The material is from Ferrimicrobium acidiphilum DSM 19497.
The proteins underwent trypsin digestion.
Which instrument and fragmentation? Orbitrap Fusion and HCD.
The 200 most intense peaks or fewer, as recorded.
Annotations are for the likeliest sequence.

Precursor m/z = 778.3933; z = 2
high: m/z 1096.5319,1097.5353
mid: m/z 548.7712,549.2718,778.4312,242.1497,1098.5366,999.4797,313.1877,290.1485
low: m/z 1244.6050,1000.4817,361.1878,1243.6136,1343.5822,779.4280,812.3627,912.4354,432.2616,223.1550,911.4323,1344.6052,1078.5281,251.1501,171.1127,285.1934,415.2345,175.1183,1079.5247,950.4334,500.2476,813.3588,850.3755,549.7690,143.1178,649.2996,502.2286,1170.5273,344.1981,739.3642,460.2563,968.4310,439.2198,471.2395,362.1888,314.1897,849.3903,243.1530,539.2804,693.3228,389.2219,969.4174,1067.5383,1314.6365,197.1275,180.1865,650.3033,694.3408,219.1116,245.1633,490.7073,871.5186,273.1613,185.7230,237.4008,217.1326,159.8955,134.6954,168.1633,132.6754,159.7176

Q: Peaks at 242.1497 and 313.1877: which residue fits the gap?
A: The step is 71.0380; alanine (A) has residue mass 71.0371 and matches it.

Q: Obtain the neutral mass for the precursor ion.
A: First m/z − 1.00728, then × 2: 1554.772 Da.

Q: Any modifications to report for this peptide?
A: No reportable modification.

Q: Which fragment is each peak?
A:
143.1178: a2
171.1127: b2
219.1116: int. AF
242.1497: b3
243.1530: b3 13C
285.1934: a4
290.1485: int. AAF
313.1877: b4
314.1897: b4 13C
389.2219: int. VAAF
432.2616: a5
460.2563: b5
500.2476: y8^2+
539.2804: y4
548.7712: y9^2+
549.2718: y9^2+ 13C
549.7690: y9^2+ 13C2
739.3642: y6
999.4797: y8
1000.4817: y8 13C
1078.5281: y9-H2O
1079.5247: y9-H2O 13C
1096.5319: y9
1097.5353: y9 13C
1098.5366: y9 13C2
1243.6136: y10
1314.6365: y11

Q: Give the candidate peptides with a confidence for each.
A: AVAAFPPYAEYQTK
P(correct): 99%

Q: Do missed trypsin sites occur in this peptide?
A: No site was missed.

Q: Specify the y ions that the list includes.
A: y4, y6, y8, y9, y10 and y11.

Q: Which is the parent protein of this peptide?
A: Putative nitroreductase (FEAC_26080, A0A0D8FQU7), residues 121 to 134.